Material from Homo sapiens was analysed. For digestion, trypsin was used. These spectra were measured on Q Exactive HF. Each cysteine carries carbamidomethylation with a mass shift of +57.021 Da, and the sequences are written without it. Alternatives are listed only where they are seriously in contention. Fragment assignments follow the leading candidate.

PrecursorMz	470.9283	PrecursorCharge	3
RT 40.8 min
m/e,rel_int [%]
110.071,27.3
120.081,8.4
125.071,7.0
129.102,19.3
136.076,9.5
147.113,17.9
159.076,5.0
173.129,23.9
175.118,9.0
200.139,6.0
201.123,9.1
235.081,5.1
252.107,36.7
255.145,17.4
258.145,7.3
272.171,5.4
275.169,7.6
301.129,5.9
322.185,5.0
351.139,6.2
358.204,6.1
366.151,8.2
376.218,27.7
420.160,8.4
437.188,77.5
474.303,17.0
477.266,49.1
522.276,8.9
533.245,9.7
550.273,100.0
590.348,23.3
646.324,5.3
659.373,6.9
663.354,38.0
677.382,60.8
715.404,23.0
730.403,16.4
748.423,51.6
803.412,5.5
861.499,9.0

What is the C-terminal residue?
That is lysine (K).

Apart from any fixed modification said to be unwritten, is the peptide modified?
None to report.

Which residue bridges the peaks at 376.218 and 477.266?
Measured gap 101.048 versus residue mass 101.048: a match to threonine (T).

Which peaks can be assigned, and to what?
147.113: y1+ | 275.169: y2+ | 376.218: y3+ | 477.266: y4+ | 590.348: y5+ | 677.382: y6+ | 748.423: y7+ | 861.499: y8+ | 252.107: b2+ | 366.151: b3+ | 437.188: b4+ | 550.273: b5+ | 663.354: b6+ | 129.102: y1-H2O+ | 258.145: y2-NH3+ | 358.204: y3-H2O+ | 659.373: y6-H2O+ | 730.403: y7-H2O+ | 235.081: b2-NH3+ | 420.160: b4-NH3+ | 533.245: b5-NH3+ | 646.324: b6-NH3+ | 803.412: b8-H2O+ | 522.276: a5+ | 159.076: internal-AS | 173.129: internal-SL-CO | 201.123: internal-SL | 110.071: Imm-H

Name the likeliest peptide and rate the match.
NHNALLASLTTQK - 99%

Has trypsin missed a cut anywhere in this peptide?
Missed sites: 0.